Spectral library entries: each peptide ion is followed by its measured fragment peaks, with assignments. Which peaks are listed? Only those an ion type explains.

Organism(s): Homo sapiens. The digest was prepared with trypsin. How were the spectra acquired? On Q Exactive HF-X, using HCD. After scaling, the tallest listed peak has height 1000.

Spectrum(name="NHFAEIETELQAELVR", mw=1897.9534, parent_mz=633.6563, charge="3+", mz=np.array([158.093, 175.119, 235.082, 252.109, 274.188, 387.271, 399.177, 470.215, 516.315, 527.236, 587.351, 599.257, 697.396, 698.384, 712.341, 715.409, 828.493, 841.381, 924.419, 942.427, 957.539, 1053.465, 1058.580, 1071.469]), intensity=np.array([56, 1000, 57, 152, 79, 140, 105, 73, 200, 78, 547, 305, 86, 108, 262, 518, 253, 170, 110, 66, 100, 91, 75, 132]), label=["y1-NH3", "y1", "b2-NH3", "b2", "y2", "y3", "b3", "b4", "y4", "b9-H2O++", "y5", "b5", "y6-H2O", "y6-NH3", "b6", "y6", "y7", "b7", "b8-H2O", "b8", "y8", "b9-H2O", "y9", "b9"])
ID confidence: firm, 99%